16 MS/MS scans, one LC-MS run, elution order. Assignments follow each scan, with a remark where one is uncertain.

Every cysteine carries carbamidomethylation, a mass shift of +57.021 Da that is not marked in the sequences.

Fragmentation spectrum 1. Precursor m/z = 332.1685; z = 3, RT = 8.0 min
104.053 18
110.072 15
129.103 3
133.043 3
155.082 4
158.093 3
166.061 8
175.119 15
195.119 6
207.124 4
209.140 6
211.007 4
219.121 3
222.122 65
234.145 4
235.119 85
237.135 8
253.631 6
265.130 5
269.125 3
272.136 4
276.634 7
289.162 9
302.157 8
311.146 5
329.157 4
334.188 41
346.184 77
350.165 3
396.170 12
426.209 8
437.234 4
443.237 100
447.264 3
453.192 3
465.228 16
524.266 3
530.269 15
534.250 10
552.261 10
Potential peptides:
1. PHVMSPGNR: secure
Marked peaks: 443.24 is y4, 235.12 is b2, 346.18 is y3, 222.12 is y4++, 334.19 is b3, 104.05 is immonium M, 465.23 is b4, 530.27 is y5, 110.07 is immonium H, 175.12 is y1, 552.26 is b5, 534.25 is b5-H2O, 289.16 is y2, 426.21 is y4-NH3, 237.14 is HV internal, 276.63 is b5++, 209.14 is HV-CO internal, 437.23 is a4, 329.16 is y3-NH3, 272.14 is y2-NH3, 155.08 is PG internal, 207.12 is a2, 158.09 is y1-NH3, 524.27 is a5, 269.13 is PGN internal

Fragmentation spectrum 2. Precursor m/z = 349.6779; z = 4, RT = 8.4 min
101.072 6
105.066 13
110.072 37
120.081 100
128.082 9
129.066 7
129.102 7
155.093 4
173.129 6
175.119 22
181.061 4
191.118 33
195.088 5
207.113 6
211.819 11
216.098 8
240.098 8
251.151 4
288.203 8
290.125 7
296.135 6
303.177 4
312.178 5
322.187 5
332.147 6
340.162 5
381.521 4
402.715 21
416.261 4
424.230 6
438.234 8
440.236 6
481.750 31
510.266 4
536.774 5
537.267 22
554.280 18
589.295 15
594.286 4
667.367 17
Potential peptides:
1. AFSQSAHLNQHR: secure
Marked peaks: 120.08 is immonium F, 110.07 is immonium H, 191.12 is a2, 481.75 is y8++, 175.12 is y1, 537.27 is y9-NH3++, 402.72 is y6++, 554.28 is y4, 667.37 is y5, 589.30 is y10++, 438.23 is y7++, 216.10 is SQ internal, 440.24 is y3, 101.07 is immonium Q, 296.14 is SAH internal, 536.77 is y9-H2O++, 312.18 is y2, 322.19 is AHL internal, 251.15 is HL internal

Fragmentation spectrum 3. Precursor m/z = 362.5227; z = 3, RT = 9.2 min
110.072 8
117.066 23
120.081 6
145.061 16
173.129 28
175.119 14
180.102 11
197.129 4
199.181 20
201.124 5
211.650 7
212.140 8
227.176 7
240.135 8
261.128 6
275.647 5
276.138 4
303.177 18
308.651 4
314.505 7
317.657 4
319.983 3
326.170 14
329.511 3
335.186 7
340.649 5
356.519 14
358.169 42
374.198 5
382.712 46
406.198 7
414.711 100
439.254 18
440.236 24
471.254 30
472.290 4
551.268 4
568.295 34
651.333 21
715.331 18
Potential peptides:
1. GSLLM[Oxidation]QHQR: secure
Marked peaks: 414.71 is y6++, 382.71 is y6-CH4SO++, 358.17 is y5++, 568.30 is y4, 471.25 is y7++, 173.13 is SL-CO internal, 440.24 is y3, 117.07 is a2, 651.33 is y5-CH4SO, 199.18 is LL-CO internal, 439.25 is y7-CH4SO++, 715.33 is y5, 303.18 is y2, 145.06 is b2, 356.52 is p-H2O+++, 326.17 is y5-CH4SO++, 175.12 is y1, 240.14 is b3-H2O, 110.07 is immonium H, 314.51 is y7+++, 406.20 is y6-NH3++, 227.18 is LL internal, 261.13 is LM[Oxidation] internal, 201.12 is SL internal, 551.27 is y4-NH3, 276.14 is y4-NH3++

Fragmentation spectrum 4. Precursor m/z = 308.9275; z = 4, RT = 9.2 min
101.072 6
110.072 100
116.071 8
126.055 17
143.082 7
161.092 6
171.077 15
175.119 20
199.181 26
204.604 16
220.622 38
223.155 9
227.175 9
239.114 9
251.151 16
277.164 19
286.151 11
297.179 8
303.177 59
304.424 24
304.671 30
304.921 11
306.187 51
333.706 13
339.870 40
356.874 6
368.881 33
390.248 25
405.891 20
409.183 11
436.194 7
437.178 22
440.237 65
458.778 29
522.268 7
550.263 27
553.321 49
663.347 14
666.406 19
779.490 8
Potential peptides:
1. QSTHLILHQR: secure
Marked peaks: 110.07 is immonium H, 440.24 is y3, 303.18 is y2, 306.19 is y7+++, 553.32 is y4, 339.87 is y8+++, 220.62 is y3++, 368.88 is y9+++, 304.67 is p-NH3++++, 458.78 is y7++, 550.26 is b5-NH3, 199.18 is LI-CO internal, 390.25 is y6++, 304.42 is p-H2O++++, 437.18 is b4-NH3, 175.12 is y1, 277.16 is y4++, 666.41 is y5, 251.15 is HL internal, 663.35 is b6-NH3, 333.71 is y5++, 286.15 is y2-NH3, 304.92 is p-NH3++++ isotope, 223.16 is HL-CO internal, 227.18 is LI internal, 239.11 is TH internal, 779.49 is y6, 436.19 is b4-H2O, 101.07 is a1

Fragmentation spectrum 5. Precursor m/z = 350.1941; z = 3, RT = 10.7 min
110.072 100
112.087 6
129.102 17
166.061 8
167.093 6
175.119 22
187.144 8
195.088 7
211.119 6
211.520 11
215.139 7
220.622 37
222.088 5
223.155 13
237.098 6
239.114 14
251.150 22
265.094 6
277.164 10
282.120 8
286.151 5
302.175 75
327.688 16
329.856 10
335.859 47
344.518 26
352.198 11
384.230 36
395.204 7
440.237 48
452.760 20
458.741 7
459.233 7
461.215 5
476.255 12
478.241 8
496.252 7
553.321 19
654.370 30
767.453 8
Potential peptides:
1. [Carbamyl]-THLTLHQR: secure
Marked peaks: 110.07 is immonium H, 302.18 is y7+++, 440.24 is y3, 220.62 is y3++, 384.23 is y6++, 654.37 is y5, 344.52 is p-NH3+++, 175.12 is y1, 251.15 is HL internal, 452.76 is y7++, 553.32 is y4, 327.69 is y5++, 223.16 is HL-CO internal, 352.20 is HLT internal, 277.16 is y4++, 187.14 is LT-CO internal, 478.24 is b4-H2O, 282.12 is b2, 767.45 is y6, 395.20 is b3, 496.25 is b4, 215.14 is LT internal, 112.09 is immonium R-NH3, 286.15 is y2-NH3

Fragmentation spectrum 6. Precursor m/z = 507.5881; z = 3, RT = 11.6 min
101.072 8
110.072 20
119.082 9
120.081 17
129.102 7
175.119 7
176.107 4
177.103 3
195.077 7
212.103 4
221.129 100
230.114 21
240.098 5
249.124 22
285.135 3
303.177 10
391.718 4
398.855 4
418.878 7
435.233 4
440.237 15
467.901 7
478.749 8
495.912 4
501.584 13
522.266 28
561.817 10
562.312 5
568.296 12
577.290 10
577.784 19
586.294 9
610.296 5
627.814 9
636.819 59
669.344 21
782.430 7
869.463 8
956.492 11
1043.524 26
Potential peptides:
1. TFTQSSSLTQHQR: secure
Marked peaks: 221.13 is a2, 636.82 is y11++, 522.27 is y9++, 1043.52 is y9, 249.12 is b2, 669.34 is y5, 230.11 is TQ internal, 110.07 is immonium H, 577.78 is y10-NH3++, 120.08 is immonium F, 440.24 is y3, 501.58 is p-H2O+++, 568.30 is y4, 956.49 is y8, 577.29 is y10-H2O++, 303.18 is y2, 627.81 is y11-H2O++, 586.29 is y10++, 869.46 is y7, 101.07 is immonium Q, 478.75 is y8++, 782.43 is y6, 175.12 is y1, 212.10 is TQ-H2O internal, 435.23 is y7++, 391.72 is y6++

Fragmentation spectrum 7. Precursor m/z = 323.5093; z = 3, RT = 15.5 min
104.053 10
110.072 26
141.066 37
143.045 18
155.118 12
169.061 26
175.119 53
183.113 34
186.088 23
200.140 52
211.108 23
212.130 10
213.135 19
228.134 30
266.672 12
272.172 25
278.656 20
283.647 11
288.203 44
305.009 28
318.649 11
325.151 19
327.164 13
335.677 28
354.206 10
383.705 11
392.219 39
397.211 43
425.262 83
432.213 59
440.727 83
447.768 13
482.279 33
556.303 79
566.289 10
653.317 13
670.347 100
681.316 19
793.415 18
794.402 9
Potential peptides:
1. ANLNMHLR: secure
Marked peaks: 670.35 is y5, 440.73 is y7-NH3++, 425.26 is y3, 556.30 is y4, 175.12 is y1, 200.14 is NL-CO internal, 288.20 is y2, 392.22 is y6++, 228.13 is NL internal, 335.68 is y5++, 110.07 is immonium H, 169.06 is b2-NH3, 186.09 is b2, 278.66 is y4++, 213.14 is y3++, 681.32 is b6, 653.32 is y5-NH3, 327.16 is y5-NH3++, 383.71 is y6-NH3++, 104.05 is immonium M, 794.40 is b7

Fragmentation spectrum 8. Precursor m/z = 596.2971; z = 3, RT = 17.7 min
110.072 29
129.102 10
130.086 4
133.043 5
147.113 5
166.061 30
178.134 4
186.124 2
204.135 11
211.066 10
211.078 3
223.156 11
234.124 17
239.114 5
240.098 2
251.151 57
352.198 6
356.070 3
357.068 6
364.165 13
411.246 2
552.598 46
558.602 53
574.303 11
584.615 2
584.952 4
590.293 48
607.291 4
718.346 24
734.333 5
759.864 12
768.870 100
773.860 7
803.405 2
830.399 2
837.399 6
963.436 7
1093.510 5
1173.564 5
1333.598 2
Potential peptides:
1. IHTGERPYVCPLCGK: secure
Marked peaks: 768.87 is y13++, 251.15 is b2, 558.60 is y14+++, 590.29 is p-H2O+++, 110.07 is immonium H, 718.35 is y12++, 364.17 is y3, 759.86 is y13-H2O++, 574.30 is y5, 223.16 is a2, 204.14 is y2, 129.10 is y1-H2O, 837.40 is y14++, 352.20 is b3, 239.11 is HT internal, 1093.51 is y9, 147.11 is y1, 734.33 is y6, 133.04 is immonium C(cam), 130.09 is y1-NH3, 607.29 is b10++, 186.12 is y2-H2O

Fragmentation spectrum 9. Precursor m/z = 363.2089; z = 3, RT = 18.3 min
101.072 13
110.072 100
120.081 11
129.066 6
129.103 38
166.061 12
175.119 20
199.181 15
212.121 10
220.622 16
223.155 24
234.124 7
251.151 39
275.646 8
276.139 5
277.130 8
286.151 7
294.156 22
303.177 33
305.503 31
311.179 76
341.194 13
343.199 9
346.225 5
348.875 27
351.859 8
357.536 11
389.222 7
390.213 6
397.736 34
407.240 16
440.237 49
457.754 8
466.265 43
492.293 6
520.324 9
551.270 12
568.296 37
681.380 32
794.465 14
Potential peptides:
1. [Carbamyl]-LHLIQHQR: favoured
2. [Carbamyl]-IHLIQHQR: outside chance
Leucine and isoleucine cannot be told apart here.
Marked peaks, assuming the first: 110.07 is immonium H, 311.18 is y7+++, 440.24 is y3, 466.27 is y7++, 251.15 is HL internal, 129.10 is a1, 568.30 is y4, 397.74 is y6++, 303.18 is y2, 681.38 is y5, 223.16 is HL-CO internal, 294.16 is b2, 175.12 is y1, 220.62 is y3++, 407.24 is b3, 794.47 is y6, 341.19 is y5++, 101.07 is immonium Q, 551.27 is y4-NH3, 357.54 is p-NH3+++, 520.32 is b4, 457.75 is y7-NH3++, 286.15 is y2-NH3, 492.29 is HLIQ internal, 276.14 is y4-NH3++

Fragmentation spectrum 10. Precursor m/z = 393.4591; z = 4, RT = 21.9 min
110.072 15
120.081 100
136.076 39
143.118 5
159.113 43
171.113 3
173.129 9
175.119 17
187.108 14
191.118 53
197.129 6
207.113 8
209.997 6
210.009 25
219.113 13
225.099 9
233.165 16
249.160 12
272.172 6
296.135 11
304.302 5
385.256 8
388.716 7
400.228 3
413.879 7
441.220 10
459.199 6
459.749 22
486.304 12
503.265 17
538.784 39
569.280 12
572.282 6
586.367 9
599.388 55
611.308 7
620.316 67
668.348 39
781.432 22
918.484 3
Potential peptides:
1. AFIYASHIVQHER: secure
Marked peaks: 120.08 is immonium F, 620.32 is y10++, 191.12 is a2, 136.08 is immonium Y, 668.35 is y5, 538.78 is y9++, 459.75 is y7++, 781.43 is y6, 503.27 is y8++, 175.12 is y1, 110.07 is immonium H, 219.11 is b2, 569.28 is y4, 296.14 is ASH internal, 441.22 is y3, 225.10 is SH internal, 413.88 is y10+++, 611.31 is y10-H2O++, 459.20 is YASH internal, 918.48 is y7

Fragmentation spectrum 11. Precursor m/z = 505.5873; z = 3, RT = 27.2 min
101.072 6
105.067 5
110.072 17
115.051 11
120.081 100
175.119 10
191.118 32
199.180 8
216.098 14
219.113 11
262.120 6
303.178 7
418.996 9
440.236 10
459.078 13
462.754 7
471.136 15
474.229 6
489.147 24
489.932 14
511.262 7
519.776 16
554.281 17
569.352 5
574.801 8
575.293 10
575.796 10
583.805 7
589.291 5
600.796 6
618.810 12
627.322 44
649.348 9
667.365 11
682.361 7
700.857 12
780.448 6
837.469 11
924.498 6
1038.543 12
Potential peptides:
1. [Carbamyl]-AFSQNSGLINHQR: secure
Marked peaks: 120.08 is immonium F, 627.32 is y11++, 110.07 is immonium H, 554.28 is y4, 519.78 is y9++, 216.10 is SQ internal, 1038.54 is y9, 700.86 is y12++, 618.81 is y11-NH3++, 837.47 is y7, 115.05 is b1, 667.37 is y5, 175.12 is y1, 440.24 is y3, 575.80 is y10-NH3++ isotope, 575.29 is y10-NH3++, 574.80 is y10-H2O++, 462.75 is y8++, 583.81 is y10++, 511.26 is y9-NH3++, 303.18 is y2, 101.07 is immonium Q, 924.50 is y8, 262.12 is b2, 780.45 is y6

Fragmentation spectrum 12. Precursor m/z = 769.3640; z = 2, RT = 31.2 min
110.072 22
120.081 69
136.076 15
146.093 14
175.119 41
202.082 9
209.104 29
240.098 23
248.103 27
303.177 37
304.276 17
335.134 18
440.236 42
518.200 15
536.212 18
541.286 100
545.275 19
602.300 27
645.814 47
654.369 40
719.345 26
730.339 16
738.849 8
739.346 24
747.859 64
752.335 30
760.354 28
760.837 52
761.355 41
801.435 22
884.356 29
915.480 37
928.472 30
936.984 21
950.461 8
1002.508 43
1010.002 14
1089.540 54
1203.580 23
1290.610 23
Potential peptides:
1. [Carbamyl]-GFSNSSNFITHQR: secure
Marked peaks: 541.29 is y4, 120.08 is immonium F, 1089.54 is y9, 760.84 is p-NH3++, 645.81 is y11++, 1002.51 is y8, 440.24 is y3, 175.12 is y1, 654.37 is y5, 915.48 is y7, 303.18 is y2, 884.36 is b8, 760.35 is p-H2O++, 248.10 is b2, 602.30 is y10++, 719.35 is y12++, 1290.61 is y11, 1203.58 is y10, 801.44 is y6, 110.07 is immonium H, 545.28 is y9++, 536.21 is b5, 335.13 is b3, 518.20 is b5-H2O, 202.08 is SN internal

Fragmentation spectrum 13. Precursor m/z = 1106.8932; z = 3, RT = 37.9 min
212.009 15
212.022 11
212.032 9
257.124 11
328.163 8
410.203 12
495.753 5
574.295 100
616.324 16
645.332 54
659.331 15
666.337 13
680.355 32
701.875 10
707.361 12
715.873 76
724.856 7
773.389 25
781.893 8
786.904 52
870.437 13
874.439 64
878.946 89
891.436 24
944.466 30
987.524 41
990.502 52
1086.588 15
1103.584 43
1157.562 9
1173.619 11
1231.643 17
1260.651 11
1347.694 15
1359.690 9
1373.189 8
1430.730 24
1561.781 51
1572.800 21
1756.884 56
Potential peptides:
1. LPNHDTNVVIQQAMPSPQSSSVITQAPSTNR picked at isotope +1: probable
Marked peaks: 574.30 is y5, 878.95 is y17++, 715.87 is b13++, 874.44 is y8, 1756.88 is y17, 645.33 is y6, 786.90 is y15++, 990.50 is b9, 1561.78 is b14, 1103.58 is b10, 987.52 is y9, 680.36 is b12++, 944.47 is y18++, 773.39 is y7, 1430.73 is b13, 891.44 is b8, 1572.80 is y15, 1231.64 is b11, 616.32 is b11++, 1347.69 is y13, 1086.59 is y10, 870.44 is y17-NH3++, 707.36 is b13-NH3++, 410.20 is PSPQ internal, 1260.65 is y12, 1173.62 is y11, 257.12 is QQ internal, 1157.56 is b22-NH3++, 328.16 is QQA internal, 495.75 is b9++

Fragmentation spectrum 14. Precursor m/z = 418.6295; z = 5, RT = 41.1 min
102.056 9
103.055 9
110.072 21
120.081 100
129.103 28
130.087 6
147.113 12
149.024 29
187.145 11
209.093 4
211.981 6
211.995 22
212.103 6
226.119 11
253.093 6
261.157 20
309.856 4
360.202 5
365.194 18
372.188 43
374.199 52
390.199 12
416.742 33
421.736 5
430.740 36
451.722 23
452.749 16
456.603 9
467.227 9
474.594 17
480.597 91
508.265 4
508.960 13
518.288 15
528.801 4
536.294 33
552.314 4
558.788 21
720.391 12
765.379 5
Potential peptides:
1. EIRHPNIITLHDIFENK: secure
Marked peaks: 120.08 is immonium F, 480.60 is b12+++, 374.20 is b6++, 372.19 is y3-H2O, 430.74 is b7++, 536.29 is b4, 129.10 is y1-H2O, 451.72 is y7++, 558.79 is y9++, 110.07 is immonium H, 261.16 is y2, 365.19 is b6-H2O++, 518.29 is b13+++, 147.11 is y1, 720.39 is b12++, 390.20 is y3, 102.06 is a1, 467.23 is TLHD internal, 212.10 is PN internal, 253.09 is HD internal, 130.09 is y1-NH3, 765.38 is y6, 421.74 is b7-H2O++, 508.27 is y8++, 528.80 is b9-H2O++

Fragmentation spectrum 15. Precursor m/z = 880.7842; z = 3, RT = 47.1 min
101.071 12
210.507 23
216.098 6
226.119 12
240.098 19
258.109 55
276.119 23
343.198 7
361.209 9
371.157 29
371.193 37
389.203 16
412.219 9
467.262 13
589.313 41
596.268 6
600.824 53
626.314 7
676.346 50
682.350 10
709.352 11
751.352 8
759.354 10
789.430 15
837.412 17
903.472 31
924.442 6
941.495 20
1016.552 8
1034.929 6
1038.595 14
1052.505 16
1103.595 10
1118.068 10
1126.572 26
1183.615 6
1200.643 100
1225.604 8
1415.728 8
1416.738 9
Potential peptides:
1. SSTLPSADPQLQSQPSLNLSPVMSR: probable
Marked peaks: 1200.64 is y11, 258.11 is b3-H2O, 600.82 is y11++, 676.35 is y6, 589.31 is y5, 371.19 is b4-H2O, 903.47 is y8, 371.16 is PSAD internal, 1126.57 is y21++, 276.12 is b3, 941.50 is y17++, 389.20 is b4, 789.43 is y7, 467.26 is PQLQ internal, 226.12 is PQ internal, 101.07 is immonium Q, 1103.60 is y10, 1118.07 is y21-NH3++, 682.35 is PQLQSQ internal, 759.35 is b8, 1416.74 is y13 isotope, 361.21 is a4, 412.22 is PSLN internal, 1415.73 is y13, 1016.55 is y9, 1225.60 is b12, 626.31 is b7-H2O, 216.10 is QS internal, 596.27 is PSADPQ internal, 1183.62 is y11-NH3

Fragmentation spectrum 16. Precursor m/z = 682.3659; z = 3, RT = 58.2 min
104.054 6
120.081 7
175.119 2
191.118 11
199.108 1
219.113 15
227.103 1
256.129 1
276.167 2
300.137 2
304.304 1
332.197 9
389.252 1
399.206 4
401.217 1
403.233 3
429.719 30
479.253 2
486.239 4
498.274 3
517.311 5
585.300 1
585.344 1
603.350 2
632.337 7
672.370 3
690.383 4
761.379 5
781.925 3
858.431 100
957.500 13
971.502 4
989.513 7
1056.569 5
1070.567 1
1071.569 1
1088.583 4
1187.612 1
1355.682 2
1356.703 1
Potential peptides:
1. AFLASLSPAMVVPEDQLTR: secure
Marked peaks: 858.43 is y7, 429.72 is y7++, 219.11 is b2, 957.50 is y8, 191.12 is a2, 332.20 is b3, 120.08 is immonium F, 632.34 is y5, 989.51 is b10, 104.05 is immonium M, 517.31 is y4, 1056.57 is y9, 761.38 is y6, 690.38 is b7, 971.50 is b10-H2O, 399.21 is PAMV internal, 1088.58 is b11, 403.23 is b4, 498.27 is PAMVV internal, 672.37 is b7-H2O, 175.12 is y1, 603.35 is b6, 479.25 is y8++, 276.17 is y2, 300.14 is PAM internal, 199.11 is PE-CO internal, 1071.57 is b11-H2O isotope, 227.10 is PE internal, 256.13 is SPA internal, 1070.57 is b11-H2O, 389.25 is y3, 585.30 is y10-H2O++, 585.34 is b6-H2O, 1187.61 is y10

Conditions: Sample species: Homo sapiens. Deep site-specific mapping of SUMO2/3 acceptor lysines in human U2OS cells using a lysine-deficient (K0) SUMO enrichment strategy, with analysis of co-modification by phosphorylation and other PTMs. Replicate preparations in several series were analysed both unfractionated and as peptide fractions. Experimental condition: strain: U2OS; material: cells; method: Q Exactive HF; fraction: F5. The peptides result from digestion with trypsin. Fragment ions were generated by HCD.